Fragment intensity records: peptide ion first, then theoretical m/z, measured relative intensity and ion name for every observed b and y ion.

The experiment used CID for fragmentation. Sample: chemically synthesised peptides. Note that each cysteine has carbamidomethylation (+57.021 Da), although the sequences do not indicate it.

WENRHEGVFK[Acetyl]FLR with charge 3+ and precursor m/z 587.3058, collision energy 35
175.119 6 [y1]
288.203 14 [y2]
303.192 3 [y4++]
316.129 6 [b2]
362.170 11 [b5++]
376.726 25 [y5++]
426.691 27 [b6++]
430.172 3 [b3]
435.271 29 [y3]
454.771 5 [y7++]
455.202 32 [b7++]
504.736 64 [b8++]
519.293 6 [y8++]
578.270 85 [b9++]
605.377 38 [y4]
663.323 21 [b10++]
665.873 6 [y10++]
723.332 100 [b5]
736.857 8 [b11++]
752.445 81 [y5]
787.415 42 [y12++]
793.399 18 [b12++]
851.514 11 [y6]
852.375 16 [b6]
908.535 30 [y7]
909.396 14 [b7]
1008.465 12 [b8]
1037.578 10 [y8]
1155.533 1 [b9]

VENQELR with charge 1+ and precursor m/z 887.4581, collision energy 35
288.203 16 [y2]
417.246 2 [y3]
471.220 3 [b4]
545.304 5 [y4]
600.262 8 [b5]
659.347 100 [y5]
713.346 4 [b6]
788.390 1 [y6]

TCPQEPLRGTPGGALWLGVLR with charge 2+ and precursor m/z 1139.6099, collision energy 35
444.293 4 [y4]
557.377 4 [y5]
569.840 1 [y11++]
616.240 2 [b5]
726.925 6 [y14++]
743.456 5 [y6]
768.385 2 [b15++]
826.376 1 [b7]
831.994 100 [y16++]
856.540 5 [y7]
861.425 3 [b16++]
896.515 7 [y17++]
917.967 3 [b17++]
927.577 3 [y8]
946.478 6 [b18++]
960.544 2 [y18++]
982.477 16 [b8]
984.599 5 [y9]
996.012 2 [b19++]
1009.071 37 [y19++]
1039.499 6 [b9]
1041.620 4 [y10]
1052.554 2 [b20++]
1089.086 7 [y20++]
1239.721 7 [y12]
1294.621 3 [b12]
1296.742 41 [y13]
1351.642 2 [b13]
1422.679 4 [b14]
1535.763 7 [b15]
1721.843 5 [b16]
1834.927 5 [b17]
1891.948 2 [b18]
1991.017 3 [b19]

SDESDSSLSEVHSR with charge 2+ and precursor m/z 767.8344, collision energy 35
262.151 16 [y2]
332.109 10 [b3]
399.210 52 [y3]
414.222 3 [y7++]
419.141 4 [b4]
457.738 1 [y8++]
498.278 52 [y4]
501.254 11 [y9++]
534.168 13 [b5]
558.768 10 [y10++]
602.284 27 [y11++]
621.200 8 [b6]
627.321 29 [y5]
637.263 1 [b12++]
666.805 62 [y12++]
680.779 3 [b13++]
708.232 6 [b7]
714.353 100 [y6]
724.318 9 [y13++]
821.316 10 [b8]
827.437 39 [y7]
908.348 5 [b9]
914.469 43 [y8]
1001.501 65 [y9]
1037.391 8 [b10]
1116.528 24 [y10]
1136.459 9 [b11]
1203.560 15 [y11]
1273.518 27 [b12]
1360.550 8 [b13]

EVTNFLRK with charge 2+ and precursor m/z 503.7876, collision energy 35
147.113 4 [y1]
229.118 14 [b2]
303.214 21 [y2]
330.166 2 [b3]
339.208 10 [y5++]
389.732 100 [y6++]
416.298 36 [y3]
430.735 5 [b7++]
439.266 40 [y7++]
444.209 4 [b4]
563.366 43 [y4]
591.277 6 [b5]
677.409 40 [y5]
704.361 2 [b6]
778.457 100 [y6]
860.462 30 [b7]
877.525 2 [y7]

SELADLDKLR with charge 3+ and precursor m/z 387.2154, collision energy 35
217.082 15 [b2]
322.708 3 [y5++]
330.166 2 [b3]
380.222 1 [y6++]
416.298 13 [y3]
472.282 100 [y8++]
536.803 4 [y9++]

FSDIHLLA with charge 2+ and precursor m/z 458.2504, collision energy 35
203.139 8 [y2]
227.145 17 [y4++]
235.108 12 [b2]
316.223 3 [y3]
341.200 3 [y6++]
350.135 10 [b3]
357.184 10 [b6++]
384.716 8 [y7++]
413.727 100 [b7++]
566.366 5 [y5]
600.278 8 [b5]
681.393 27 [y6]
713.362 18 [b6]
768.425 12 [y7]
826.446 17 [b7]

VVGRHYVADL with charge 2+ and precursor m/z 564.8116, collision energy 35
199.144 2 [b2]
247.129 4 [y2]
318.166 6 [y3]
356.698 9 [b6++]
406.232 22 [b7++]
412.267 3 [b4]
417.234 7 [y4]
441.751 19 [b8++]
465.743 7 [y8++]
499.264 100 [b9++]
515.277 9 [y9++]
549.326 13 [b5]
580.298 2 [y5]
712.389 25 [b6]
717.357 3 [y6]
811.457 20 [b7]
882.494 5 [b8]
930.479 11 [y8]